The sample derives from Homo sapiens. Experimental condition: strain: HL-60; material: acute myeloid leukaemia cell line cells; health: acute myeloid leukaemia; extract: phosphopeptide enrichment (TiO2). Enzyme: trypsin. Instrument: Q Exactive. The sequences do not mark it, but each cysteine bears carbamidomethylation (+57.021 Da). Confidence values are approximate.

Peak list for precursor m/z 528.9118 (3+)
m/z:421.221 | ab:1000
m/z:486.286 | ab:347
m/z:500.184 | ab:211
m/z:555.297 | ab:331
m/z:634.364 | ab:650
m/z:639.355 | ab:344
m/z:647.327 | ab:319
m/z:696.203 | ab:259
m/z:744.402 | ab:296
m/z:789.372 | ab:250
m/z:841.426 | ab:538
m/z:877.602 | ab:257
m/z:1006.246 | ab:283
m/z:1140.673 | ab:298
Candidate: RFS[+79.9663]LCPPSSTPQK
ID confidence: 90%
Next best: nothing close
Modified residues: phosphorylation on S3 | Chemical formula: C65H106N19O23PS | Theoretical neutral mass: 1583.7167 Da | Backbone bonds with an ion: 3 of 12 | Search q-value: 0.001 | Precursor neutral mass: 1583.714 Da
Fragment assignments: 421.22 y8(2+), 486.29 b4-H3PO4, 647.33 y6, 744.40 y7, 841.43 y8